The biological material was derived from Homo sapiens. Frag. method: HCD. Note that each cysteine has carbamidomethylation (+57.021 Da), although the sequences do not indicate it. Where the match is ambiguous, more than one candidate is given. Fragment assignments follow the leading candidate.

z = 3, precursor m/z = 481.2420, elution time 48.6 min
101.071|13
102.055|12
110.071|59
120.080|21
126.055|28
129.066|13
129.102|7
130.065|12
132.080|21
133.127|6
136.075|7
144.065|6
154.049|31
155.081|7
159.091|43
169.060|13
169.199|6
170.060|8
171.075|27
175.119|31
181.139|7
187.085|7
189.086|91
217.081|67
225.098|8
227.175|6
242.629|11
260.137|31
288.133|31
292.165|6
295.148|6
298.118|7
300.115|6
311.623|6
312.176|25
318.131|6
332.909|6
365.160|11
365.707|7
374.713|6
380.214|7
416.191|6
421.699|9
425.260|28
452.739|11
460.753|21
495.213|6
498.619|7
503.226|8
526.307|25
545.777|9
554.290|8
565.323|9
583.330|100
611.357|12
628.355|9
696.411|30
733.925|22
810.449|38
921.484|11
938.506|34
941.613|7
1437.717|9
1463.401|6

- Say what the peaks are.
  - 175.119: y1+
- 312.176: y2+
- 425.260: y3+
- 526.307: y4+
- 583.330: y5+
- 292.165: y5++
- 696.411: y6+
- 810.449: y7+
- 938.506: y8+
- 217.081: b2+
- 318.131: b3+
- 295.148: y2-NH3+
- 565.323: y5-H2O+
- 921.484: y8-NH3+
- 460.753: y8-H2O++
- 554.290: y9-NH3++
- 300.115: b3-H2O+
- 189.086: a2+
- 260.137: TW-CO internal
- 288.133: TW internal
- 416.191: TWQ internal
- 101.071: Imm-Q
- 102.055: Imm-E
- 110.071: Imm-H
- 159.091: Imm-W

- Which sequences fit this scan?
  SETWQNLGTLHR, probability 0.99

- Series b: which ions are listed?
  b2 and b3.

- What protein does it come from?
  Putative protein-lysine deacylase ABHD14B (ABHD14B, Q96IU4), residues 45 to 56.